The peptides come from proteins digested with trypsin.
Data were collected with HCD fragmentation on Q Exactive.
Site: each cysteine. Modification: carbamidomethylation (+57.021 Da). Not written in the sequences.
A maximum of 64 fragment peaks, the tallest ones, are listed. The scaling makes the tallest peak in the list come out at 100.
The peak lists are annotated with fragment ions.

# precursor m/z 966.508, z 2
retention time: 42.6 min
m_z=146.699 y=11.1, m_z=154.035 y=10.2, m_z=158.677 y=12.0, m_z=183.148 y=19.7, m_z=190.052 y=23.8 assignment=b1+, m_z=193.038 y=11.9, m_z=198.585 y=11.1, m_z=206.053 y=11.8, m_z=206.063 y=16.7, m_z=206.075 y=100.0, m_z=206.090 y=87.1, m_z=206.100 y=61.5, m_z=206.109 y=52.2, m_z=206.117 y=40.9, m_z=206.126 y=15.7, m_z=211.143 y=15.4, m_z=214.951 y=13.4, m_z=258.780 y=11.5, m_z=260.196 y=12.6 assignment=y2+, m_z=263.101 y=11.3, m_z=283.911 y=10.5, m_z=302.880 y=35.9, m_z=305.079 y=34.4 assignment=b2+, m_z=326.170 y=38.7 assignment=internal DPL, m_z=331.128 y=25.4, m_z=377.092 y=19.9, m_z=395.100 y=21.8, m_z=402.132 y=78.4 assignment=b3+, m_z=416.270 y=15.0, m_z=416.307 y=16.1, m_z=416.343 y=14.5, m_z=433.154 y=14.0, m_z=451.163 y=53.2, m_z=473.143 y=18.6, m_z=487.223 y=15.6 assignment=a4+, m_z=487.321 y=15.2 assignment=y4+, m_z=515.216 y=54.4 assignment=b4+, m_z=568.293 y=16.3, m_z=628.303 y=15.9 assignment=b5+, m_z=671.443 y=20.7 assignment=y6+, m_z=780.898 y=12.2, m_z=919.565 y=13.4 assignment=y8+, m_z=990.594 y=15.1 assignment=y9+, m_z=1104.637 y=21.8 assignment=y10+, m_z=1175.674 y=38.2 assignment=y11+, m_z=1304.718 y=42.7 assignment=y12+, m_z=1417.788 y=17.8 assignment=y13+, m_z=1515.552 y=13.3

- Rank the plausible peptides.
  [Acetyl]-M[Oxidation]DPLLEANATFALNLLK
Assignment confidence: 0.99

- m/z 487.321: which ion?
  m/z 487.321 corresponds to y4+, i.e. the last 4 residues (NLLK), charge 1+.